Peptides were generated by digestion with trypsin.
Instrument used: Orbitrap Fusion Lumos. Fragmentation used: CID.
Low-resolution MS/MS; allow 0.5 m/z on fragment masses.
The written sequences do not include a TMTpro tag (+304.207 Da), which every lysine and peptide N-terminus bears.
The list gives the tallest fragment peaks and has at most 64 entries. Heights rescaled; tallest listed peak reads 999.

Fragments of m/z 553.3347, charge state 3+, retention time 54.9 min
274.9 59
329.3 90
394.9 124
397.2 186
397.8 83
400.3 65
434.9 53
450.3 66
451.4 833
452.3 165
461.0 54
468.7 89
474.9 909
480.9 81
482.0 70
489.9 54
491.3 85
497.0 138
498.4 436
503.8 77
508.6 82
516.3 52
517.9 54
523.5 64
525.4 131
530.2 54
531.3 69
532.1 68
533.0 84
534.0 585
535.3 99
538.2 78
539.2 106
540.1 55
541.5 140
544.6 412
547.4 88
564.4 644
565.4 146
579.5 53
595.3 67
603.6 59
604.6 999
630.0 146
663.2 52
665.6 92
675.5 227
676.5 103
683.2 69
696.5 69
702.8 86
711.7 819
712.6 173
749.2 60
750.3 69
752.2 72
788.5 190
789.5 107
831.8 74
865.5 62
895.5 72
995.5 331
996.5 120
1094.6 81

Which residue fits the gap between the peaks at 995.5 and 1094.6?
Taking the difference yields 99.1, in agreement with valine (V), residue mass 99.1.

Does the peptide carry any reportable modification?
Negative.

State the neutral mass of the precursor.
Subtract 1.00728 from the m/z and multiply the result by 3: 1656.982 Da.

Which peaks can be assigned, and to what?
| m/z | ion |
|---|---|
| 451.4 | y1 |
| 564.4 | y2 |
| 491.3 | b1 |
| 995.5 | b6 |
| 498.4 | b6++ |
| 1094.6 | b7 |
| 461.0 | b5-H2O++ |
| 604.6 | b8++ or b2 |
| 452.3 | y1 M+1 |
| 565.4 | y2 M+1 |
| 996.5 | b6 M+1 |

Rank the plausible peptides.
#1 WLNYGGVIK [0.99]

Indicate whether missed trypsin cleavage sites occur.
No.

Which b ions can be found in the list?
b1, b6 and b7.

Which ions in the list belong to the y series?
y1 and y2.

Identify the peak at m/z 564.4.
At m/z 564.4: y2, corresponding to the last 2 residues (IK), charge 1+.